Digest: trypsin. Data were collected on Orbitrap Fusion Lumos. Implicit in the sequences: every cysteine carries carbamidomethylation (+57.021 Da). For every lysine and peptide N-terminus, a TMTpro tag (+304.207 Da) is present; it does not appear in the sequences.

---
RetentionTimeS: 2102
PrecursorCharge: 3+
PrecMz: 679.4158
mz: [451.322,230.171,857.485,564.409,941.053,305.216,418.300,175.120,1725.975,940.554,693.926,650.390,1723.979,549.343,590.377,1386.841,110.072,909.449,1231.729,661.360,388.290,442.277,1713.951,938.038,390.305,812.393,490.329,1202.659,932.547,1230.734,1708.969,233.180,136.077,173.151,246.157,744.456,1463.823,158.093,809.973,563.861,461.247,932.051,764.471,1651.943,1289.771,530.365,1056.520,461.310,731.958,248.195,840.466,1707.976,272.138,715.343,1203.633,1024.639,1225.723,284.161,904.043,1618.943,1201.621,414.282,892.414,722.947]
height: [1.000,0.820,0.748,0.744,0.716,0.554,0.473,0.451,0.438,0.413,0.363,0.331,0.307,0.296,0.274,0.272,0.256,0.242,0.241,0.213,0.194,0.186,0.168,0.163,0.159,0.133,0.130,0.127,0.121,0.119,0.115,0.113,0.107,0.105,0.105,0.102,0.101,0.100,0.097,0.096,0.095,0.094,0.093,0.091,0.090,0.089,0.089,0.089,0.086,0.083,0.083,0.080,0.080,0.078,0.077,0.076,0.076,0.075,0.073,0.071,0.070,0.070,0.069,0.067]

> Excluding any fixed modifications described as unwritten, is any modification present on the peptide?
No, nothing to report.

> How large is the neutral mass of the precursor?
Neutral mass: 2035.226 Da; formula: (m/z − 1.00728) × 3.

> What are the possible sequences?
LMTPKPVSIATNR
Match probability: 99%

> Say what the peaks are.
158.093 [y1-NH3]; 175.120 [y1]; 272.138 [y2-NH3]; 284.161 [int PVS]; 305.216 [whole tag]; 390.305 [a1]; 418.300 [b1]; 461.247 [y4]; 549.343 [b2]; 590.377 [b5^2]; 650.390 [b3]; 661.360 [y6]; 693.926 [y10^2]; 722.947 [b8-H2O^2]; 731.958 [b8^2]; 744.456 [y11^2]; 809.973 [y12^2]; 840.466 [y8-NH3]; 857.485 [y8]; 1289.771 [y9]; 1386.841 [y10]; 1618.943 [y12]
Likely co-fragmented peptide: KIEFPPPNEEAR, 3+, precursor 679.06. Ions: 246.157 [y2]; 715.343 [y6]; 812.393 [y7]; 909.449 [y8]; 1056.520 [y9]